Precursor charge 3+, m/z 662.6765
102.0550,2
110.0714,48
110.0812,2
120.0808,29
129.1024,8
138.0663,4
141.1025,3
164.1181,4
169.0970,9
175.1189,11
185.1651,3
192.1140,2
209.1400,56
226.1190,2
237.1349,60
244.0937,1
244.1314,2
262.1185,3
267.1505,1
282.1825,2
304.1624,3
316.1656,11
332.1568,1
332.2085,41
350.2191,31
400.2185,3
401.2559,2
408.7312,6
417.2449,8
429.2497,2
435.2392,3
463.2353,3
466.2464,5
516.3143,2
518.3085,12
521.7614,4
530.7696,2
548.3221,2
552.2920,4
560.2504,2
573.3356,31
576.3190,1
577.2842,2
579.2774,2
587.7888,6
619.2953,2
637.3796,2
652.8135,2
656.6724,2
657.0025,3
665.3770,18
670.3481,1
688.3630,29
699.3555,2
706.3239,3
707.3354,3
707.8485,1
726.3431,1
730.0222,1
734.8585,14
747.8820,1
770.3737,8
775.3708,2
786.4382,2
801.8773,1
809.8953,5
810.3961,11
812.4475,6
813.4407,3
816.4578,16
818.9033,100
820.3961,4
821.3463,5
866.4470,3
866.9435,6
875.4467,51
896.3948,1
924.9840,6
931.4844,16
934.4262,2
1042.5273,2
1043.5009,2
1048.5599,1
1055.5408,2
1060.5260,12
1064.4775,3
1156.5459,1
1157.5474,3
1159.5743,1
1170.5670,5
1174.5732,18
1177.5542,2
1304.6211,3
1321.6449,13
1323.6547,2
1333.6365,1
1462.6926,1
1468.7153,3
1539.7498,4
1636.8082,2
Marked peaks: 175.1189 y1, 304.1624 y2, 417.2449 y3, 516.3143 y4, 573.3356 y5, 688.3630 y6, 816.4578 y7, 408.7312 y7^2, 931.4844 y8, 466.2464 y8^2, 1060.5260 y9, 530.7696 y9^2, 1174.5732 y10, 587.7888 y10^2, 1321.6449 y11, 1468.7153 y12, 734.8585 y12^2, 1539.7498 y13, 770.3737 y13^2, 1636.8082 y14, 818.9033 y14^2, 875.4467 y15^2, 924.9840 y16^2, 237.1349 b2, 350.2191 b3, 518.3085 b5, 665.3770 b6, 812.4475 b7, 1055.5408 b9, 1170.5670 b10, 707.3354 b12^2, 400.2185 y3-NH3, 670.3481 y6-H2O, 1042.5273 y9-H2O, 1043.5009 y9-NH3, 521.7614 y9-H2O^2, 1157.5474 y10-NH3, 579.2774 y10-NH3^2, 1304.6211 y11-NH3, 652.8135 y11-NH3^2, 726.3431 y12-NH3^2, 809.8953 y14-H2O^2, 810.3961 y14-NH3^2, 866.4470 y15-H2O^2, 332.2085 b3-H2O, 209.1400 a2, 637.3796 a6, 656.6724 p-H2O^3, 657.0025 p-NH3^3, 141.1025 int. PA-CO, 169.0970 int. PA, 244.0937 int. NE, 244.1314 int. DK, 262.1185 int. FN, 282.1825 int. IPA, 316.1656 int. PAF, 429.2497 int. IPAF, 463.2353 int. PAFF, 706.3239 int. PAFFNE, 102.0550 imm(E), 110.0714 imm(H), 120.0808 imm(F)
Potential peptides: {"HVIPAFFNEDKDGVLER": "almost certain"}
Protein's organism: Cellulophaga lytica
Residues the ladder does not order: none

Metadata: The study covers Cellulophaga lytica and Pseudosulfitobacter pseudonitzschiae. Sample conditions: material: cells from agar colonies; medium: RMAR agar (1.2% agar). Digestion enzyme: trypsin. The instrument was Orbitrap Exploris 480, and the fragmentation method was HCD.